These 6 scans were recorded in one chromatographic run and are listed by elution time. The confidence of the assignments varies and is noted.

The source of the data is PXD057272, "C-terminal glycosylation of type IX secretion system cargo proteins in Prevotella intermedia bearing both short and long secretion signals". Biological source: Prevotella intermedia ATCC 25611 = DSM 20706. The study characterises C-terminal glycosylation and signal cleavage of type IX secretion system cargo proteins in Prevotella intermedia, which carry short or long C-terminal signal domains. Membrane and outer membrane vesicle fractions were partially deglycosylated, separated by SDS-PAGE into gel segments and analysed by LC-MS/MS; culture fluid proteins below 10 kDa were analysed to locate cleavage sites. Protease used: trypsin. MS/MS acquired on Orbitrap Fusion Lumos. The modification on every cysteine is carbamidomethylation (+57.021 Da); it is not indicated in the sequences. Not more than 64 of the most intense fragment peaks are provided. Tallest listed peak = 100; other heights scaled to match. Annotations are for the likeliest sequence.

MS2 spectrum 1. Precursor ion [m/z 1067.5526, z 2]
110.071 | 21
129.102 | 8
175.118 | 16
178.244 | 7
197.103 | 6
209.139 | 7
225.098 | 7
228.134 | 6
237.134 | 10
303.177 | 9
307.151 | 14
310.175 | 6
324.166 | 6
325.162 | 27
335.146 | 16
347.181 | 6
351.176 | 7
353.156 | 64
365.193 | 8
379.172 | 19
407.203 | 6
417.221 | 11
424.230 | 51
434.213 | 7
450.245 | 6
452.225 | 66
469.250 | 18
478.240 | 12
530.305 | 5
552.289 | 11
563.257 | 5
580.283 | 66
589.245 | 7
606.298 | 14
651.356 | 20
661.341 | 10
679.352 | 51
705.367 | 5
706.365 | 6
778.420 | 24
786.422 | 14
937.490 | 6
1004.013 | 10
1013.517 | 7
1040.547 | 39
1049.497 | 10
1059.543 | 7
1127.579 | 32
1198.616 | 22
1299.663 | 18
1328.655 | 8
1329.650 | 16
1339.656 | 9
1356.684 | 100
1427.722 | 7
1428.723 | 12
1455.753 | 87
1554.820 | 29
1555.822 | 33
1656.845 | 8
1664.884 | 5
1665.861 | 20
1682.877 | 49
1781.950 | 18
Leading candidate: no peptide assigned

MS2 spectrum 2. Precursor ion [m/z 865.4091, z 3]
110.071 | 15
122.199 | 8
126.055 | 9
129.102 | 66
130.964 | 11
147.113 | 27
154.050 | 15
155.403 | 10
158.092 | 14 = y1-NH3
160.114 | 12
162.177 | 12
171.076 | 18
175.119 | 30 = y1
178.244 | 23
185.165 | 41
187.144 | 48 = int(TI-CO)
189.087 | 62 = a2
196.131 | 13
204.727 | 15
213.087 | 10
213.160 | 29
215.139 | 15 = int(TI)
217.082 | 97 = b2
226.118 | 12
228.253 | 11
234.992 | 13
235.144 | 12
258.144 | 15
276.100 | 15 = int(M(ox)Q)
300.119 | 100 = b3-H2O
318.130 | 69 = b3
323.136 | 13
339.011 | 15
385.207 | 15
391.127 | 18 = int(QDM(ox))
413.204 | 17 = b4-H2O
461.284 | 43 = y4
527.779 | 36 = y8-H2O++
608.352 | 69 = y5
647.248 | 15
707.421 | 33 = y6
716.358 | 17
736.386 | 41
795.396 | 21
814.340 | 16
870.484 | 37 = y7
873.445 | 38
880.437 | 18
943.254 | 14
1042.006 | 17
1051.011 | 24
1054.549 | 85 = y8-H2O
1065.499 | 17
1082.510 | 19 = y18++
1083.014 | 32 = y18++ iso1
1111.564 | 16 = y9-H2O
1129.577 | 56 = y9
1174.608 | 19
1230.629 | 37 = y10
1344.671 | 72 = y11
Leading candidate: SETISTQDM(ox)QLNTGW(ox)YVFGTKR [medium]

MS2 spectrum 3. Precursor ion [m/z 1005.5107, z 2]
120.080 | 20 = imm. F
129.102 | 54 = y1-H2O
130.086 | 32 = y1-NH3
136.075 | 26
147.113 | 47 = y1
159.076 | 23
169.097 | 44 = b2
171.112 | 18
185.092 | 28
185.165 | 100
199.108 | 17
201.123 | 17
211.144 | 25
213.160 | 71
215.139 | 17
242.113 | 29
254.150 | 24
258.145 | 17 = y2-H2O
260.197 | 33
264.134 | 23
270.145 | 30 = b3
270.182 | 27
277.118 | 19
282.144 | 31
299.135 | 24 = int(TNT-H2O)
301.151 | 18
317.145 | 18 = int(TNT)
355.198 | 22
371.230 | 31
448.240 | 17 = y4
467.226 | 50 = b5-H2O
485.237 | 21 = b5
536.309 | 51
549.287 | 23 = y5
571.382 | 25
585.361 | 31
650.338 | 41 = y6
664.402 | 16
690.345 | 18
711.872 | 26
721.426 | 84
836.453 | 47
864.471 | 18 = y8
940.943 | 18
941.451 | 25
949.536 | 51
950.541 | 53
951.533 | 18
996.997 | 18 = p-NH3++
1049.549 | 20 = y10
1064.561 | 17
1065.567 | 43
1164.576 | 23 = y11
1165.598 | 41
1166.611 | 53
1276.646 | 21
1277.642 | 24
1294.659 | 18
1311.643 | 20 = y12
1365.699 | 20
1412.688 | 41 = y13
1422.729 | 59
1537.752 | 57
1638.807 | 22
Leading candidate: PATNTLTFDNATITTTAEK [fairly high]

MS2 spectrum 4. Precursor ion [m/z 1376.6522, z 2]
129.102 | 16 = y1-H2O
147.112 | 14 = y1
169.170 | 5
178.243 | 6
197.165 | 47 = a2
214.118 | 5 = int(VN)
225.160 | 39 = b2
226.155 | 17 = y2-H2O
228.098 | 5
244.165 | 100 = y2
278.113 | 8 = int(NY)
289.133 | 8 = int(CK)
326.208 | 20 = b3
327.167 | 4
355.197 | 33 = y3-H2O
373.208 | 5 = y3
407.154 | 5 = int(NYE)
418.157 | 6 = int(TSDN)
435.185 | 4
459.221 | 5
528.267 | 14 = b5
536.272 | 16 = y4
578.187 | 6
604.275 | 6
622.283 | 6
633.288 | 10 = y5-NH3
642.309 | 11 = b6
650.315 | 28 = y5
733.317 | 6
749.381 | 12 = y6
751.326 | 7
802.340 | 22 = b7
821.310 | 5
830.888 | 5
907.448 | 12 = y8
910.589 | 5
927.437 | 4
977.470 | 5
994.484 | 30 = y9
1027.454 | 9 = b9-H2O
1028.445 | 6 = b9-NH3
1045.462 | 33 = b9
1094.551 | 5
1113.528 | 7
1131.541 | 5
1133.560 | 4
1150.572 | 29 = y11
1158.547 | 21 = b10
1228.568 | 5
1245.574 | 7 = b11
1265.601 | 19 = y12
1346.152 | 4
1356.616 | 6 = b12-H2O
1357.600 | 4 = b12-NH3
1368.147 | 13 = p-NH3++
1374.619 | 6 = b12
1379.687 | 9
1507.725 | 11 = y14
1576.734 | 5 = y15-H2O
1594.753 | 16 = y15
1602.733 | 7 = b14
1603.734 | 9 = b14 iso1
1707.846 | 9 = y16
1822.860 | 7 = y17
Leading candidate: (+26)-VVTSDNCKDLSEIDGVSGTVNYEPK [fairly high]

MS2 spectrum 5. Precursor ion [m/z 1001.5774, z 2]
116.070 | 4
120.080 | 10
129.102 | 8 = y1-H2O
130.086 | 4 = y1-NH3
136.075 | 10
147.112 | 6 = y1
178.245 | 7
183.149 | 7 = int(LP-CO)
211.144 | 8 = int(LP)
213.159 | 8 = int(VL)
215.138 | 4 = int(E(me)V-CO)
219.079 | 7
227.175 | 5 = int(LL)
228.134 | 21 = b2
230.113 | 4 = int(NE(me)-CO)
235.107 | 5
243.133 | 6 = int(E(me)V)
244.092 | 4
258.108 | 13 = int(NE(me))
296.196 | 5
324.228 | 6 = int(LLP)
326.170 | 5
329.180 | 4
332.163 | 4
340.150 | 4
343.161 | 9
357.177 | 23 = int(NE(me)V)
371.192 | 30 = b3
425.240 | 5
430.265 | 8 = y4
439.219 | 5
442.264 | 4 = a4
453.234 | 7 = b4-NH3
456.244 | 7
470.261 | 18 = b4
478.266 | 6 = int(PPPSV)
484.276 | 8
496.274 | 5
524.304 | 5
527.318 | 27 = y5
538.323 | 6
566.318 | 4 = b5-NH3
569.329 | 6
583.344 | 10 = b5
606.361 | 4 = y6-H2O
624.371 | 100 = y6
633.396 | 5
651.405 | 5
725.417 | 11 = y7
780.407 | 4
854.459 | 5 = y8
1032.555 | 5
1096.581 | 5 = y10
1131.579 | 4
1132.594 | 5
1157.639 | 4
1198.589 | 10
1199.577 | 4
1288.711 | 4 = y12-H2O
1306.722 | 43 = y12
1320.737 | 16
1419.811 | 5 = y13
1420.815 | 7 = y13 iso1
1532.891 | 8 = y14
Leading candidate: LNE(me)VLLPIIEETPPPSVK [medium]

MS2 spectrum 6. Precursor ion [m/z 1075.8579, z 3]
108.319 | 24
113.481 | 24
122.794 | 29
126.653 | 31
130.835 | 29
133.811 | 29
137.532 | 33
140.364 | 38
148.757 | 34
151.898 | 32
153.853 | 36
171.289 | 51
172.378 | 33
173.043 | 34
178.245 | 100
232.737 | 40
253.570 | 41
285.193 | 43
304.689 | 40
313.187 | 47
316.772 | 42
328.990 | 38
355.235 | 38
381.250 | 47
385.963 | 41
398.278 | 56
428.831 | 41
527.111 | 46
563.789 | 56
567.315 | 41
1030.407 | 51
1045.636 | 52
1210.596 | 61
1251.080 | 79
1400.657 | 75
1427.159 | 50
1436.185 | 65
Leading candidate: unidentified